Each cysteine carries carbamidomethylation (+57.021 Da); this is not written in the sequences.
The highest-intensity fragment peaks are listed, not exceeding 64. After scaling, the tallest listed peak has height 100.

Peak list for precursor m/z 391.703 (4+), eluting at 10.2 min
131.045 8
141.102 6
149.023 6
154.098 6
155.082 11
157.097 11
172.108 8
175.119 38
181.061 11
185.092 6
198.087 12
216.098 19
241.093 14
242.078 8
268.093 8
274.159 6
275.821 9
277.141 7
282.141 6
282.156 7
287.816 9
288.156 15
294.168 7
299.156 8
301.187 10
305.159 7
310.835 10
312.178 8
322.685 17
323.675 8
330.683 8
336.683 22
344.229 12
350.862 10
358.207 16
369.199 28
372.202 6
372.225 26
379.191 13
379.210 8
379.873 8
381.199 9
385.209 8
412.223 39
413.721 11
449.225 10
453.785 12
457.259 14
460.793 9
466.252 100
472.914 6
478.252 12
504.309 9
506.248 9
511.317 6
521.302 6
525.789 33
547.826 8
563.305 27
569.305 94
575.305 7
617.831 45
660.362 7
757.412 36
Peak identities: 131.045 -> b1; 155.082 -> internal PG; 157.097 -> internal PS-CO; 175.119 -> y1; 185.092 -> internal PS; 241.093 -> b2-H2O; 242.078 -> b2-NH3; 282.156 -> y5²⁺; 294.168 -> y2-H2O; 312.178 -> y2; 330.683 -> y6²⁺; 350.862 -> y9³⁺; 369.199 -> y3; 379.210 -> y7²⁺; 379.873 -> y10³⁺; 381.199 -> internal SHR; 412.223 -> y11³⁺; 449.225 -> y4-NH3; 457.259 -> y8²⁺; 466.252 -> y4; 478.252 -> internal PSHR; 525.789 -> y9²⁺; 563.305 -> y5; 569.305 -> y10²⁺; 575.305 -> internal PSHRP; 617.831 -> y11²⁺; 660.362 -> y6; 757.412 -> y7
Candidate peptides:
1. [+43.0058]-SQAPSHRPPPPGHR 0.99
Modifications: carbamylation on the N-terminus; Elemental formula: C66H102N26O19; Share of listed intensity explained: 62%; From protein: T-cell surface antigen CD2 (CD2, P06729); Location: 290-303; Organism: Homo sapiens; Precursor neutral mass: 1562.783 Da

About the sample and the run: The sample derives from Homo sapiens. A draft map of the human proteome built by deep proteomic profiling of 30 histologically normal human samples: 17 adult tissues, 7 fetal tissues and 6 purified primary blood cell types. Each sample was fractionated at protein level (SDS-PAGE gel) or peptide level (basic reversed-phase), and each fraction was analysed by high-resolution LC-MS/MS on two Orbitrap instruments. Sample conditions: clinical group: histologically normal; time: adult; material: CD4+ T cells; extract: basic reversed-phase peptide fractionation; method: basic reversed-phase fractionation, LTQ Orbitrap Elite; fraction: 07. The sample was digested using trypsin. The method of fragmentation was HCD.